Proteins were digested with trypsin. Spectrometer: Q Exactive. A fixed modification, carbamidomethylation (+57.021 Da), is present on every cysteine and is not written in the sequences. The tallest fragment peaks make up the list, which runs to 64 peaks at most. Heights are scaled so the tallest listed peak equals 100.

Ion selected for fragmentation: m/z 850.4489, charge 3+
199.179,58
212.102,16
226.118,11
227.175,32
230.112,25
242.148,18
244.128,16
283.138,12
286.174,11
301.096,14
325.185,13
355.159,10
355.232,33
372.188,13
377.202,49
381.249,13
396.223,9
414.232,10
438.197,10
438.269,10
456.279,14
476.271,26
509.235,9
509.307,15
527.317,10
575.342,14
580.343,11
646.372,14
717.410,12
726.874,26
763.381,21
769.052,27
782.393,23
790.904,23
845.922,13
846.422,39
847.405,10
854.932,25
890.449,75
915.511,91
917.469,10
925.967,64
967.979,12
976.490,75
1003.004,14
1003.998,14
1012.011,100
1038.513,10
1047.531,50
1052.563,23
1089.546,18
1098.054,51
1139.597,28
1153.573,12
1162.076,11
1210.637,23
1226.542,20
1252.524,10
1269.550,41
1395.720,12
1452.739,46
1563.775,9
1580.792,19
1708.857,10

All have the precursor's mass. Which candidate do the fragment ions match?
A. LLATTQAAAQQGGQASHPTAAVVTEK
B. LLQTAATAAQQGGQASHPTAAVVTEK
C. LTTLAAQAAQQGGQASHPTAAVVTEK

LLQTAATAAQQGGQASHPTAAVVTEK, labeled B.

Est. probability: 0.99
Marked peaks: {"a2": 199.179, "QT-H2O internal": 212.102, "TAA-H2O internal": 226.118, "b2": 227.175, "QT internal": 230.112, "LQ internal": 242.148, "TAA internal": 244.128, "b3": 355.232, "QTAA internal": 372.188, "y3": 377.202, "LQTA internal": 414.232, "b4-H2O": 438.269, "b4": 456.279, "y4": 476.271, "b5-H2O": 509.307, "b5": 527.317, "y5": 575.342, "b6-H2O": 580.343, "y6": 646.372, "y7": 717.410, "y15^2": 726.874, "y16-NH3^2": 782.393, "y16^2": 790.904, "y17-H2O^2": 845.922, "y17-NH3^2": 846.422, "y17^2": 854.932, "y18^2": 890.449, "y9": 915.511, "y19^2": 925.967, "y20-NH3^2": 967.979, "y20^2": 976.490, "y21-H2O^2": 1003.004, "y21^2": 1012.011, "y22-H2O^2": 1038.513, "y22^2": 1047.531, "y10": 1052.563, "y23-NH3^2": 1089.546, "y23^2": 1098.054, "y11": 1139.597, "y24-NH3^2": 1153.573, "y24^2": 1162.076, "y12": 1210.637, "y14": 1395.720, "y15": 1452.739, "y16-NH3": 1563.775, "y16": 1580.792, "y17": 1708.857}